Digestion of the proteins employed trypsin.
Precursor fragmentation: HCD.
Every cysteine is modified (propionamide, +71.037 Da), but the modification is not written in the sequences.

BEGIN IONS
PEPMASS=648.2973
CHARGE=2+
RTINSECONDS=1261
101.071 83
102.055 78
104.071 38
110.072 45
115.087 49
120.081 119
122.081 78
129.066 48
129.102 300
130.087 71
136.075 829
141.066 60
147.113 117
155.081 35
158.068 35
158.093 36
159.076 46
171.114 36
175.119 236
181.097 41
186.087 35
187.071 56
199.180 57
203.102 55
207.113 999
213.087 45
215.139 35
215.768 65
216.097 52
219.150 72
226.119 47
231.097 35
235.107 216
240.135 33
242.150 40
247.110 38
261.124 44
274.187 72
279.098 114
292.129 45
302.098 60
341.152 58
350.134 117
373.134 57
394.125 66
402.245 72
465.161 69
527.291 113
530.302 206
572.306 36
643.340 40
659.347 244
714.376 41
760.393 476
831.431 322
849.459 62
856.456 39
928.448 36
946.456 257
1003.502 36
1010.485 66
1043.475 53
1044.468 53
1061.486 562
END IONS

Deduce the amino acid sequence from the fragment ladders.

Precursor at m/z 648.2973 and 2+, hence neutral mass 1294.580 Da.

Start at 19.018 (water plus a proton) and follow the y series from the C-terminus:
y1 175.119: +156.101 = R
y2 274.187: +99.068 = V
y3 402.245: +128.058 = Q
y4 530.302: +128.057 = Q
y5 659.347: +129.045 = E
y6 760.393: +101.046 = T
y7 831.431: +71.038 = A
y8 946.456: +115.025 = D
y9 1061.486: +115.030 = D
Delta mass, final y ion to intact peptide (MH+): 234.10 = tentatively A + Y, or F + S, or H + P, order unknown

b series, N-terminal end first, starting from the mass of a proton (1.007):
b2 235.107: +234.100 = tentatively A + Y, or F + S, or H + P, order unknown
b3 350.134: +115.027 = D
b4 465.161: +115.027 = D

Together the steps give <234.100>DDATEQQVR, with each open stretch written as its mass.

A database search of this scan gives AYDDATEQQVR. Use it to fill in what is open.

AY weighs 234.100, for the gap of 234.100.
The whole peptide comes to 1294.579 Da, against 1294.580 measured.

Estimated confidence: 0.99
Assigned peaks:
- 101.071: imm Q
- 102.055: imm E
- 136.075: imm Y
- 158.093: y1-NH3
- 159.076: int(DA-CO)
- 175.119: y1
- 187.071: int(DA)
- 203.102: int(TE-CO)
- 207.113: a2
- 213.087: int(TE-H2O)
- 231.097: int(TE)
- 235.107: b2
- 274.187: y2
- 279.098: int(YD)
- 302.098: int(DDA)
- 350.134: b3
- 394.125: int(YDD)
- 402.245: y3
- 465.161: b4
- 530.302: y4
- 659.347: y5
- 760.393: y6
- 831.431: y7
- 928.448: y8-H2O
- 946.456: y8
- 1043.475: y9-H2O
- 1061.486: y9